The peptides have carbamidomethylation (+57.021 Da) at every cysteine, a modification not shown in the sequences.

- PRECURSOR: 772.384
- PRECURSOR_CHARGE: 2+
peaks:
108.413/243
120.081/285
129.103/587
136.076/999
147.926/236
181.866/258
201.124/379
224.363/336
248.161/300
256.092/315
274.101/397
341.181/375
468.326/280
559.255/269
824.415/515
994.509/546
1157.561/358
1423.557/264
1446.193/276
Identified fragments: y1-H2O 129.103, Y immonium 136.076, y2 248.161, b3-H2O 256.092, b3 274.101, y7 824.415, y9 994.509, y10 1157.561
ID: EGSLYGIGEYQVTK
Probability correct: 90%
PTMs: none
Elemental formula: C69H106N16O24
Matched intensity: 56%
Cleavages seen: 5 of 13
Source protein: Succinate-semialdehyde dehydrogenase (SMACR_00212, A0A8S9A7Z7)
Stretches of unproven order: E1-S3, G6-I7, G8-V12, T13-K14

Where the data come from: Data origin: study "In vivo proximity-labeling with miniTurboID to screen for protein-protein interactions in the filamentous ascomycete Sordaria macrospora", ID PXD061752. Source species: Sordaria macrospora. Sample conditions: material: mycelium, biotin affinity-enriched proteins; medium: Biomalt maize medium. Protein digestion was performed with trypsin. Acquisition was done on Q Exactive HF. Multiply charged fragments may be listed at their singly charged m/z, since the data were charge-deconvoluted.